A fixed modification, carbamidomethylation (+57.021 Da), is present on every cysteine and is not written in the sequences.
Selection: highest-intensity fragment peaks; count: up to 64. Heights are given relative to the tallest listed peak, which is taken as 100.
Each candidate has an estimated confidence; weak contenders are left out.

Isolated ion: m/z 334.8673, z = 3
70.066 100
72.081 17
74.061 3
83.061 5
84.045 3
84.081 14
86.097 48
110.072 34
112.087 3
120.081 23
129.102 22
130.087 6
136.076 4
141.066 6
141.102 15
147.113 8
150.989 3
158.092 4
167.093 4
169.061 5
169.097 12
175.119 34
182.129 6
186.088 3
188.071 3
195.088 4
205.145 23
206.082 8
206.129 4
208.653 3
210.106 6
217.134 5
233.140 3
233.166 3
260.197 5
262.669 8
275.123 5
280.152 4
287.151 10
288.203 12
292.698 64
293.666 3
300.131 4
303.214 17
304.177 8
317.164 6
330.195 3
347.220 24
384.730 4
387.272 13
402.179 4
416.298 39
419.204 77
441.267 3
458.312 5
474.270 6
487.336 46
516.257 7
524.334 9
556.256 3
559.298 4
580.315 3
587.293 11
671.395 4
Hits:
* RVD[-18.0106]YARLK (0.80)
* something unlisted (0.20)
Precursor neutral mass: 1001.580 Da
Peaks accounted for: 72.081 -> imm(V), 74.061 -> y1++, 84.081 -> imm(K-NH3), 86.097 -> imm(L/I), 112.087 -> imm(R-NH3), 120.081 -> b2-NH3++, 129.102 -> y1-H2O, 130.087 -> y1-NH3, 136.076 -> imm(Y), 147.113 -> y1, 208.653 -> y3++, 260.197 -> y2, 416.298 -> y3, 487.336 -> y4, 516.257 -> b4, 559.298 -> a5, 587.293 -> b5

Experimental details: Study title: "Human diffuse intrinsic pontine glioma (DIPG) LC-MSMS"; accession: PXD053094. The biological material was derived from Homo sapiens. Recorded for this sample: material: anti-Flag immunoprecipitate from whole-cell lysate; extract: Flag affinity pull-down, SDS-PAGE gel bands. The enzyme used for digestion was trypsin. Fragmentation by HCD; spectra measured on Q Exactive HF.